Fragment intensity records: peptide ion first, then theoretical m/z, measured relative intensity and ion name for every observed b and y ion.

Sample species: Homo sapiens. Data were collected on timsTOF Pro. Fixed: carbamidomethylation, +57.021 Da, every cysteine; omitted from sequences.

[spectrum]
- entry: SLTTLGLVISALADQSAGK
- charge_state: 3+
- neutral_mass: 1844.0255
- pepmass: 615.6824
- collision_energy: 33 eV
362.203: 100 (y4)
490.262: 41 (y5)
573.324: 52 (b6)
676.326: 7 (y7)
789.410: 32 (y8)
860.447: 56 (y9)
947.479: 37 (y10)
1060.563: 48 (y11)

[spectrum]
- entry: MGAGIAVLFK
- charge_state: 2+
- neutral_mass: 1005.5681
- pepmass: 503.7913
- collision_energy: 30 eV
407.265: 64 (y3)
430.212: 59 (b5)
501.249: 46 (b6)
506.334: 99 (y4)
577.371: 54 (y5)
747.476: 59 (y7)
818.513: 81 (y8)
875.535: 100 (y9)

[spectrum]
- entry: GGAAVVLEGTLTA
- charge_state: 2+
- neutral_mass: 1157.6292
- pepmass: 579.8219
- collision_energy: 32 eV
257.124: 66 (b4)
356.193: 77 (b5)
455.261: 42 (b6)
462.256: 63 (y5)
568.345: 100 (b7)
697.388: 45 (b8)
803.451: 65 (y8)

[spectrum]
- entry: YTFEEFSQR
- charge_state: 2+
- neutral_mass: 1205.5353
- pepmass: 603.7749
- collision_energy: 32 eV
265.118: 50 (b2)
390.210: 29 (y3)
412.187: 28 (b3)
537.278: 33 (y4)
666.321: 45 (y5)
670.272: 20 (b5)
795.363: 36 (y6)
942.432: 100 (y7)
1043.479: 29 (y8)

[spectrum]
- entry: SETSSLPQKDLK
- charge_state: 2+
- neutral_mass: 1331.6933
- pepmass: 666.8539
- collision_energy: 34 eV
217.082: 39 (b2)
405.162: 33 (b4)
492.194: 14 (b5)
830.389: 5 (b8)
841.514: 30 (y7)
928.546: 100 (y8)

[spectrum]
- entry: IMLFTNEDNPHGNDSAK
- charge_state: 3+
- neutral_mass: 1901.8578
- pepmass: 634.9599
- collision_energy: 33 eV
245.132: 30 (b2)
305.182: 14 (y3)
358.216: 46 (b3)
364.670: 21 (y7++)
413.196: 29 (y8++)
420.209: 16 (y4)
470.218: 30 (y9++)
505.284: 31 (b4)
527.731: 7 (y10++)
534.252: 19 (y5)
591.273: 37 (y6)
592.252: 19 (y11++)
649.274: 36 (y12++)
685.314: 17 (b12++)
699.798: 100 (y13++)
728.332: 26 (y7)
773.332: 54 (y14++)
799.849: 9 (b14++)
825.385: 78 (y8)
829.874: 38 (y15++)
895.394: 14 (y16++)
939.428: 16 (y9)
964.444: 16 (b8)
1054.455: 68 (y10)
1183.497: 17 (y11)
1297.540: 7 (y12)
1398.588: 10 (y13)
1545.656: 23 (y14)

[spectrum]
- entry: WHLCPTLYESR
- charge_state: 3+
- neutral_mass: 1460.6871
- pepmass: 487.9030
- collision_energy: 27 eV
324.146: 49 (b2)
391.194: 100 (y3)
437.230: 50 (b3)
554.257: 66 (y4)
597.260: 45 (b4)
667.341: 73 (y5)
694.313: 86 (b5)
768.389: 62 (y6)
908.445: 38 (b7)

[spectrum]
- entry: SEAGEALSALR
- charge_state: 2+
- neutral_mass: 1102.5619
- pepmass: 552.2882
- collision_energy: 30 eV
217.082: 45 (b2)
288.203: 26 (y2)
345.140: 48 (b4)
446.272: 45 (y4)
559.356: 26 (y5)
630.393: 81 (y6)
745.336: 27 (b8)
759.436: 45 (y7)
816.457: 58 (y8)
887.495: 100 (y9)
1016.537: 34 (y10)

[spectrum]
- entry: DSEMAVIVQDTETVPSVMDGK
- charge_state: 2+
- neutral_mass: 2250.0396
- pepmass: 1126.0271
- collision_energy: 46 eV
463.149: 59 (b4)
534.186: 55 (b5)
633.255: 100 (b6)
636.302: 62 (y6)
733.355: 66 (y7)
746.339: 87 (b7)
832.423: 30 (y8)
973.466: 62 (b9)
1406.647: 31 (y13)
1505.715: 38 (y14)

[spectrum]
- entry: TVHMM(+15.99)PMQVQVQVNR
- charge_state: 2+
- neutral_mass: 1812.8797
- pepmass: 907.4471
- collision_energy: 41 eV
289.162: 55 (y2)
338.182: 60 (b3)
469.223: 100 (b4)
516.289: 59 (y4)
615.357: 34 (y5)
616.258: 94 (b5)
743.416: 56 (y6)
842.484: 22 (y7)
844.351: 38 (b7)
970.543: 44 (y8)
972.410: 36 (b8)
1198.636: 29 (y10)
1199.537: 13 (b10)

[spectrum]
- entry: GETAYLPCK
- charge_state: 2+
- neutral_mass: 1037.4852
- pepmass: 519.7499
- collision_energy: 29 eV
359.156: 49 (b4)
404.196: 100 (y3)
517.280: 28 (y4)
680.344: 47 (y5)
751.381: 45 (y6)
852.428: 80 (y7)

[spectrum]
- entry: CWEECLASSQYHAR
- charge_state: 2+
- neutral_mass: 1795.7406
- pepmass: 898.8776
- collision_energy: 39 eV
476.160: 90 (b3)
546.278: 87 (y4)
674.337: 55 (y5)
761.369: 57 (y6)
765.233: 66 (b5)
848.401: 63 (y7)
878.317: 75 (b6)
919.438: 100 (y8)
949.354: 77 (b7)
1032.522: 46 (y9)
1192.553: 33 (y10)
1321.595: 54 (y11)
1450.638: 95 (y12)